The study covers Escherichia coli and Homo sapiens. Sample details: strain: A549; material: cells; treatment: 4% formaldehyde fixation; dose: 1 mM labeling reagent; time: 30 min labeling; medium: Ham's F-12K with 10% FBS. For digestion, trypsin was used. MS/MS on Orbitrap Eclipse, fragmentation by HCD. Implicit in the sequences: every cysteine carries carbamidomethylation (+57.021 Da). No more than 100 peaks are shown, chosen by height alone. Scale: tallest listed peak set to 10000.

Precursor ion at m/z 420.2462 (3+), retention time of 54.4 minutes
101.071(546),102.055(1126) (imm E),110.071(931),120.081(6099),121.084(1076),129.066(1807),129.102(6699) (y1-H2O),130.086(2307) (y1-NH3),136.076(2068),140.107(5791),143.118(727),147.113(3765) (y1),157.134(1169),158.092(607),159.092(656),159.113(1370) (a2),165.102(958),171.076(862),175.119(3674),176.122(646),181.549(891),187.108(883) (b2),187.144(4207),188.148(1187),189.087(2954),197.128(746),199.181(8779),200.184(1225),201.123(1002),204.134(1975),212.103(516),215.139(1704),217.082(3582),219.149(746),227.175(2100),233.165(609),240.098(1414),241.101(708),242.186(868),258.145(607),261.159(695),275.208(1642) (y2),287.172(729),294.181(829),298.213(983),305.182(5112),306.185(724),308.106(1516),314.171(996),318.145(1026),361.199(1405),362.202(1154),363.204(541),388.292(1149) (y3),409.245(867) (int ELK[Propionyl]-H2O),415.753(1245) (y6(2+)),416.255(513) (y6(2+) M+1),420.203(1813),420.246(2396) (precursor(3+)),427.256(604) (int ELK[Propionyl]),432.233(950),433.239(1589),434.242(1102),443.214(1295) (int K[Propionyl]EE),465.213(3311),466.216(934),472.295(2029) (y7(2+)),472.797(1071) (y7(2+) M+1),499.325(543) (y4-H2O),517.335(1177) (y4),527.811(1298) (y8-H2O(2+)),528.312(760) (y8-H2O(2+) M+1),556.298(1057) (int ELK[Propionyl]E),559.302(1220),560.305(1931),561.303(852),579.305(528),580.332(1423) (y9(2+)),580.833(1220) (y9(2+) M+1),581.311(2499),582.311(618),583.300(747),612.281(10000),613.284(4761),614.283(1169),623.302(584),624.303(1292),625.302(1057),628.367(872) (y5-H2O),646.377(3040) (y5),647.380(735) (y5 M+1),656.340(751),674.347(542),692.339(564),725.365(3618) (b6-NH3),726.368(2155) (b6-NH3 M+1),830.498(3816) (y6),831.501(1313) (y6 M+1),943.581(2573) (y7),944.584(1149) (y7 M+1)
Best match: VSELK[Propionyl]EELKK [probable]
Modified residues: propionylation on K5
Chemical formula: C56H99N13O19
Theoretical neutral mass: 1257.7180 Da
Precursor error: -1.0 ppm
Explained intensity: 32%
Residues whose order the peaks leave open: none